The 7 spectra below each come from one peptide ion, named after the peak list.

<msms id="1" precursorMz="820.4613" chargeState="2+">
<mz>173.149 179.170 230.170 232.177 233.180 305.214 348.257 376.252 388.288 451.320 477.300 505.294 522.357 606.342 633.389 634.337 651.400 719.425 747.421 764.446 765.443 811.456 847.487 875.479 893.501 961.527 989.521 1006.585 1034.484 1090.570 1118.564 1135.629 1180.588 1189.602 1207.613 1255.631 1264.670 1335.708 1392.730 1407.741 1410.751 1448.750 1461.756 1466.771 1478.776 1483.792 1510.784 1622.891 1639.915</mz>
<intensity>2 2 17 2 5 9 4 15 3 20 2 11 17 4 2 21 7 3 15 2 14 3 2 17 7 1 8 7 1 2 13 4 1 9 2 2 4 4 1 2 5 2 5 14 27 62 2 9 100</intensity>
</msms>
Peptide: [+304.2071]-AEELQNEAK[+304.2071]
Confidence: confident, 99%
Formula: C58[13C]14H120N14[15N]4O24 | Calculated monoisotopic mass: 1638.9074 Da | Share of listed intensity explained: 65% | Bond coverage: 8 of 8 | Taxon: Python bivittatus | Neutral mass: 1638.908 Da
Explained peaks: 1639.92: precursor | 634.34: b3 | 451.32: y1 | 875.48: b5 | 522.36: y2 | 747.42: b4 | 376.25: b1 | 765.44: y4 | 1118.56: b7 | 505.29: b2 | 305.21: whole tag | 1189.60: b8 | 989.52: b6 | 651.40: y3 | 893.50: y5 | 1006.59: y6 | 1264.67: y8 | 348.26: a1 | 1135.63: y7 | 606.34: a3 | 811.46: precursor-18(2+) | 719.43: a4 | 1090.57: a7 | 847.49: a5 | 477.30: a2 | 633.39: y3-18 | 961.53: a6

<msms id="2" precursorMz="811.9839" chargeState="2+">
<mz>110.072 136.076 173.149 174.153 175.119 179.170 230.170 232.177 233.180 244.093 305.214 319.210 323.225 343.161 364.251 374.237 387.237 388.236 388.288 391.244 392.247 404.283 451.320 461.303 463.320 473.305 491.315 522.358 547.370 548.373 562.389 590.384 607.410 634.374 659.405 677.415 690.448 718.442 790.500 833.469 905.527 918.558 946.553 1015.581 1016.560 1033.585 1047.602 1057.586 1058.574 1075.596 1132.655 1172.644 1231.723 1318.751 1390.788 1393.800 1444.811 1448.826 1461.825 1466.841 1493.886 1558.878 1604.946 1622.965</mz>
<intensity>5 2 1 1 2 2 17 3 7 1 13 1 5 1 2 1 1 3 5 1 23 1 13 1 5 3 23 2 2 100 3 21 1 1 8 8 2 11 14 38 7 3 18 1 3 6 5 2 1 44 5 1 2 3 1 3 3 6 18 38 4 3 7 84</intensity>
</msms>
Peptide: [+304.2071]-SVVQDLEPK[+304.2071]
Confidence: confident, 99%
Formula: C60[13C]14H125N13[15N]4O22 | Calculated monoisotopic mass: 1621.9536 Da | Share of listed intensity explained: 76% | Bond coverage: 8 of 8 | Taxon: Python bivittatus | Neutral mass: 1621.953 Da
Explained peaks: 548.37: y2 | 1622.97: precursor | 1075.60: b7 | 833.47: b5 | 392.25: b1 | 491.32: b2 | 590.38: b3 | 946.55: b6 | 790.50: y4 | 451.32: y1 | 305.21: whole tag | 718.44: b4 | 659.41: y3-18 | 677.42: y3 | 905.53: y5 | 1033.59: y6 | 463.32: a2 | 1132.66: y7 | 1047.60: a7 | 562.39: a3 | 473.31: b2-18 | 918.56: a6 | 1016.56: y6-17 | 364.25: a1 | 1231.72: y8 | 690.45: a4 | 1057.59: b7-18 | 387.24: y4-17(2+) | 1058.57: b7-17 | 1015.58: y6-18 | 1172.64: b8 | 343.16: int. VQD | 244.09: int. QD

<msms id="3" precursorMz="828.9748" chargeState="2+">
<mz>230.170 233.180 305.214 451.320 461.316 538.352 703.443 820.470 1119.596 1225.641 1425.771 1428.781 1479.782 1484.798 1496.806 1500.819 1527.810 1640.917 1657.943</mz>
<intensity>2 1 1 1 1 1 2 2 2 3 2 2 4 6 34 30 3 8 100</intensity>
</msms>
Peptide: [+304.2071]-RLEASEESK[+304.2071]
Confidence: probable, 90%
Formula: C58[13C]14H123N15[15N]4O24 | Calculated monoisotopic mass: 1655.9339 Da | Share of listed intensity explained: 4% | Bond coverage: 4 of 8 | Taxon: Python bivittatus | Neutral mass: 1655.935 Da
Explained peaks: 1119.60: b7 | 703.44: b3 | 538.35: y2 | 461.32: b1 | 451.32: y1 | 305.21: whole tag

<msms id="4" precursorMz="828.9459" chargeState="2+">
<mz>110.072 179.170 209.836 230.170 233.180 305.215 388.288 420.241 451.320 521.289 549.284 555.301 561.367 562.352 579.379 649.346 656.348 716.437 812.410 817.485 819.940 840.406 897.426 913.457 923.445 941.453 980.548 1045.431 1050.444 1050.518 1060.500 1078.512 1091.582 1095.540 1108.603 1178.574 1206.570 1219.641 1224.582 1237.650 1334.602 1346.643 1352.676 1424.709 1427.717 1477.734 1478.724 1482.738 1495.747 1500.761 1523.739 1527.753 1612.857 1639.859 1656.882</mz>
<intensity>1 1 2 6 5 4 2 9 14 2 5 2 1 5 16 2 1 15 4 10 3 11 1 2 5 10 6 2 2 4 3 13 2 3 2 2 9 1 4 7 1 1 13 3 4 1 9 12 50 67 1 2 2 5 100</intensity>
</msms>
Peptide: [+304.2071]-DEQYTHQK[+304.2071]
Confidence: confident, 99%
Formula: C60[13C]14H115N15[15N]4O23 | Calculated monoisotopic mass: 1655.8764 Da | Share of listed intensity explained: 57% | Bond coverage: 7 of 7 | Taxon: Python bivittatus | Neutral mass: 1655.877 Da
Explained peaks: 1656.88: precursor | 579.38: y2 | 716.44: y3 | 451.32: y1 | 1078.51: b6 | 840.41: b4 | 941.45: b5 | 817.49: y4 | 420.24: b1 | 1206.57: b7 | 1237.65: y7 | 980.55: y5 | 923.45: b5-18 | 549.28: b2 | 562.35: y2-17 | 305.22: whole tag | 1050.52: a6 | 812.41: a4 | 819.94: precursor-18(2+) | 1060.50: b6-18 | 1178.57: a7 | 1091.58: y6-17 | 649.35: a3 | 913.46: a5 | 1108.60: y6 | 521.29: a2 | 110.07: H immonium | 561.37: y2-18 | 1219.64: y7-18

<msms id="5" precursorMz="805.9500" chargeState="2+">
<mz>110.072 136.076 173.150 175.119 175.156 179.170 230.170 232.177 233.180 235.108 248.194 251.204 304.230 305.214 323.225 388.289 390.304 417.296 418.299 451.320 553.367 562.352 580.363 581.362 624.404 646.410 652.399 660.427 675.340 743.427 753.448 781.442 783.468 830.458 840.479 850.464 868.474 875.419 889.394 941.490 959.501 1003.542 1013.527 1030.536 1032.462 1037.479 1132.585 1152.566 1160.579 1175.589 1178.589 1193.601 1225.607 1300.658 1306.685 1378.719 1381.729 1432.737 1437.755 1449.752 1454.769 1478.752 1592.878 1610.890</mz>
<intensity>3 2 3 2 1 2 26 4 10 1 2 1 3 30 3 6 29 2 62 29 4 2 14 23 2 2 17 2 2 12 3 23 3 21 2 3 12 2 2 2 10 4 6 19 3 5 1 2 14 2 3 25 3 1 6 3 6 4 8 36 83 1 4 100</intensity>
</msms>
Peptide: [+304.2071]-IYAESYEK[+304.2071]
Confidence: confident, 99%
Formula: C62[13C]14H117N11[15N]4O22 | Calculated monoisotopic mass: 1609.8849 Da | Share of listed intensity explained: 65% | Bond coverage: 7 of 7 | Taxon: Python bivittatus | Neutral mass: 1609.885 Da
Explained peaks: 1610.89: precursor | 418.30: b1 | 305.21: whole tag | 451.32: y1 | 390.30: a1 | 1193.60: y7 | 581.36: b2 | 781.44: b4 | 830.46: y4 | 1030.54: y6 | 652.40: b3 | 580.36: y2 | 1160.58: b7 | 868.47: b5 | 743.43: y3 | 959.50: y5 | 1013.53: b6-18 | 553.37: a2 | 850.46: b5-18 | 753.45: a4 | 136.08: Y immonium | 624.40: a3 | 941.49: y5-18 | 840.48: a5 | 1175.59: y7-18 | 562.35: y2-18 | 1132.59: a7 | 235.11: int. YA

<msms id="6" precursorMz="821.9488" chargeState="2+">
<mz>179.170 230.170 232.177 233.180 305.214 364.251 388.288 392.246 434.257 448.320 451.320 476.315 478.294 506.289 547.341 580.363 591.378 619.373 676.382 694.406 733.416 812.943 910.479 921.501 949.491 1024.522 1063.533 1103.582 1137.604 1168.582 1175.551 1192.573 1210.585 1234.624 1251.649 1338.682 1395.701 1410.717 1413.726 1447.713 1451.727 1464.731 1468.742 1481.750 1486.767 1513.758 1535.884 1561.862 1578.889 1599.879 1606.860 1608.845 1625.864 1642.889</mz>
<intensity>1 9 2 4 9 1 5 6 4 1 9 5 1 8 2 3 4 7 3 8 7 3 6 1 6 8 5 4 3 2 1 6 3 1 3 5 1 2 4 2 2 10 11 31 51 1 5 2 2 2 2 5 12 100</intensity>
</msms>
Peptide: [+304.2071]-SNINSENEK[+304.2071]
Confidence: confident, 99%
Formula: C56[13C]14H117N15[15N]4O25 | Calculated monoisotopic mass: 1641.8819 Da | Share of listed intensity explained: 51% | Bond coverage: 7 of 8 | Taxon: Python bivittatus | Neutral mass: 1641.883 Da
Explained peaks: 1642.89: precursor | 451.32: y1 | 305.21: whole tag | 694.41: y3 | 1024.52: y6 | 506.29: b2 | 733.42: b4 | 619.37: b3 | 949.49: b6 | 1192.57: b8 | 392.25: b1 | 910.48: y5 | 1063.53: b7 | 591.38: a3 | 580.36: y2 | 812.94: precursor-18(2+) | 1251.65: y8 | 1137.60: y7 | 364.25: a1 | 478.29: a2 | 1175.55: b8-17 | 1234.62: y8-17 | 921.50: a6

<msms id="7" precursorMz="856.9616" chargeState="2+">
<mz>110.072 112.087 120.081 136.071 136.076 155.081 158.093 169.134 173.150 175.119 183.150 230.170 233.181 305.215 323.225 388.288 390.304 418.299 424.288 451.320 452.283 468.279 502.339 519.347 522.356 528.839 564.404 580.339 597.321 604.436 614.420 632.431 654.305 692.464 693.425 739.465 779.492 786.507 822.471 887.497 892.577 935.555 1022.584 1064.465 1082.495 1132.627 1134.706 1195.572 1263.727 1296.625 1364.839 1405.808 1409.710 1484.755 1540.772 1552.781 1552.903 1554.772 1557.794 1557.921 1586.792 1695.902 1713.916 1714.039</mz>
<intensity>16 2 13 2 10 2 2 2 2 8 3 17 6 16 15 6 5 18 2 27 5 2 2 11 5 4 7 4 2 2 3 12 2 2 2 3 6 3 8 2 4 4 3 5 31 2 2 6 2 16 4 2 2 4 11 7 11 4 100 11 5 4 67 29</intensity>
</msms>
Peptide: [+304.2071]-LTLPGLC[+57.0215]FNMSR
Confidence: probable, 90%
Formula: C69[13C]7H126N18[15N]2O20S2 | Calculated monoisotopic mass: 1711.9074 Da | Share of listed intensity explained: 17% | Bond coverage: 6 of 11 | Taxon: Python bivittatus | Neutral mass: 1711.909 Da
Explained peaks: 418.30: b1 | 305.22: whole tag | 120.08: F immonium | 632.43: b3 | 519.35: b2 | 175.12: y1 | 390.30: a1 | 1064.47: y9-17 | 614.42: b3-18 | 786.51: b5 | 158.09: y1-17 | 654.31: y5 | 604.44: a3 | 112.09: R-17 immonium

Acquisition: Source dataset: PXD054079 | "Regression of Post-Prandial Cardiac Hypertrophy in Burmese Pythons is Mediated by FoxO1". Taxon: Python bivittatus. The peptides come from proteins digested with trypsin. Instrument | Q Exactive HF-X. The peak lists were processed by MaxQuant, which moves fragments of known charge to their 1+ m/z.